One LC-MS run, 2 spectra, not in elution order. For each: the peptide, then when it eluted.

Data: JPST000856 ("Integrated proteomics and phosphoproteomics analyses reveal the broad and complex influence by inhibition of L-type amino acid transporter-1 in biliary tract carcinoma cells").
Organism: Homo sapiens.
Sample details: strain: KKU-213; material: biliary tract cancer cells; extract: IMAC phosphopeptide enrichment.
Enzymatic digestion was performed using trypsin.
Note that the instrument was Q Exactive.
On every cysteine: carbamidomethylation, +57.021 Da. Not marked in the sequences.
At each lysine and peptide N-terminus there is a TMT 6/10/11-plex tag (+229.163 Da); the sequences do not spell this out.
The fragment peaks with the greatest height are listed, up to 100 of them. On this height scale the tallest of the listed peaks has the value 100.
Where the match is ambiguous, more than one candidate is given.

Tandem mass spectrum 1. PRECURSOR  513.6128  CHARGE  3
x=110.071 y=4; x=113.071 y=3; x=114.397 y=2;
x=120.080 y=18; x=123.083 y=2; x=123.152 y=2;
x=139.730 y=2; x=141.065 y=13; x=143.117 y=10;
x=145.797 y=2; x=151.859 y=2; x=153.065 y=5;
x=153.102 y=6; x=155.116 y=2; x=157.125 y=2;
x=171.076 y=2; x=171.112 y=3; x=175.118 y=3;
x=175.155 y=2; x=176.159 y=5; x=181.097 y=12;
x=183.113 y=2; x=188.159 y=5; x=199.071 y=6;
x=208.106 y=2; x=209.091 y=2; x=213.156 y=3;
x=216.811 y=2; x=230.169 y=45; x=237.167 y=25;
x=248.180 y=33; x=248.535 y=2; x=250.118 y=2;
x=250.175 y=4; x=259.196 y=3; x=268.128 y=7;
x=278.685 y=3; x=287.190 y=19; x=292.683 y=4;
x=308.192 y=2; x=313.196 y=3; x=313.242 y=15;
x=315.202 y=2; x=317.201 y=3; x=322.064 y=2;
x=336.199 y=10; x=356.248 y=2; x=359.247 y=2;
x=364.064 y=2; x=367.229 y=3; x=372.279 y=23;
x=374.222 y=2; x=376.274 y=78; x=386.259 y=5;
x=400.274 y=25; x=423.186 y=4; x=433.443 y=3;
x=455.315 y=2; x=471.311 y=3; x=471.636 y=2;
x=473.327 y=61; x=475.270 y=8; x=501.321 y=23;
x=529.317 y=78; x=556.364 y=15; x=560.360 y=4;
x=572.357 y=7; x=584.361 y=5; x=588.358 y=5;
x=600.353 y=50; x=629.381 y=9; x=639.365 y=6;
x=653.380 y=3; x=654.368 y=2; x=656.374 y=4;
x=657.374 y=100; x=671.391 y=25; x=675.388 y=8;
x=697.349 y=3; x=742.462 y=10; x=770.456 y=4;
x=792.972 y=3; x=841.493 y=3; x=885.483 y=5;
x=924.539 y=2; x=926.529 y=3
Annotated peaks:
  376.274 y1 +K
  473.327 y2 +P
  237.167 y2^2
  287.190 b1 +G
  400.274 b2 +L
  529.317 b3 +E
  600.353 b4 +A
  657.374 b5 +G
  770.456 b6 +L
  885.483 b7 +D
  359.247 y1-NH3
  455.315 y2-H2O
  556.364 y3-H3PO4
  278.685 y3-H3PO4^2
  671.391 y4-H3PO4
  336.199 y4-H3PO4^2
  841.493 y6-H3PO4
  639.365 b5-H2O
  259.196 a1
  372.279 a2
  501.321 a3
  572.357 a4
  629.381 a5
  742.462 a6
  143.117 int. GL-CO
  171.112 int. GL
  230.169 cleaved tag
Peptide candidates:
- GLEAGLDT[+79.9663]PK 99%
Recorded at 60.4 min

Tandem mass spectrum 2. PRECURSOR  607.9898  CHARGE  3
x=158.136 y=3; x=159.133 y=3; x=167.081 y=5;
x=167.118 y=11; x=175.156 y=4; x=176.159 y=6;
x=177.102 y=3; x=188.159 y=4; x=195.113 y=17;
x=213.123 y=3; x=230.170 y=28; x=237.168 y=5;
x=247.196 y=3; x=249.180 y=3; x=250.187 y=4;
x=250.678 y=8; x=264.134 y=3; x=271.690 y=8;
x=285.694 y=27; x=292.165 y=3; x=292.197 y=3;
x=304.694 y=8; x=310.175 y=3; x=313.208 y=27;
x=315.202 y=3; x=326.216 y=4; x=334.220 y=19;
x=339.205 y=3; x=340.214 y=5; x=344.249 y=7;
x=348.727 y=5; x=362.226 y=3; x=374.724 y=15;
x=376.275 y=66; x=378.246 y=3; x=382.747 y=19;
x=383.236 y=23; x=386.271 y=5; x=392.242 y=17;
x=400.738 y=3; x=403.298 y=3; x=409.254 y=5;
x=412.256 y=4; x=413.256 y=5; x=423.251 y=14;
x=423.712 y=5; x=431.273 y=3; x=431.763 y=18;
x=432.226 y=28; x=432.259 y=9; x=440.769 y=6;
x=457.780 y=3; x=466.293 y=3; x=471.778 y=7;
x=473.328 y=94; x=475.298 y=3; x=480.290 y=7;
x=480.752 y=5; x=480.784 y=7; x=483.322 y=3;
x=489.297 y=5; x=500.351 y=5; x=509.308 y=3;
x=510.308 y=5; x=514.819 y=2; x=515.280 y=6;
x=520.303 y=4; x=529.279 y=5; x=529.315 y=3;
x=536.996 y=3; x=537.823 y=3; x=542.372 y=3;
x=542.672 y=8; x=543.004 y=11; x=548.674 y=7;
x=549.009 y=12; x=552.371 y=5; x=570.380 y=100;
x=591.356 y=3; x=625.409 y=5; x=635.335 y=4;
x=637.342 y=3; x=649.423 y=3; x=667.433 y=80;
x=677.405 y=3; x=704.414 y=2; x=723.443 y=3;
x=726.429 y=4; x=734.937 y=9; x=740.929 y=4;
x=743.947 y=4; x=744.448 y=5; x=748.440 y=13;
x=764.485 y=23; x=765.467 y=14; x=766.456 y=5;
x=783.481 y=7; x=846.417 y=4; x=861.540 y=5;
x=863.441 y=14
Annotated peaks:
  376.275 y1 +K
  473.328 y2 +P
  237.168 y2^2
  570.380 y3 +P
  285.694 y3^2
  667.433 y4 +P
  334.220 y4^2
  764.485 y5 +P
  382.747 y5^2
  861.540 y6 +P
  431.273 y6^2
  386.271 b1 +R
  542.372 b2 +R
  271.690 b2^2
  552.371 y3-H2O
  649.423 y4-H2O
  625.409 b3-H3PO4
  313.208 b3-H3PO4^2
  348.727 b4-H3PO4^2
  863.441 b5-H3PO4
  432.226 b5-H3PO4^2
  480.752 b6-H3PO4^2
  529.279 b7-H3PO4^2
  167.118 int. PP-CO
  195.113 int. PP
  292.165 int. PPP
  230.170 cleaved tag
Peptide candidates:
- RRT[+79.9663]AS[+79.9663]PPPPPK 99%
Recorded at 36.3 min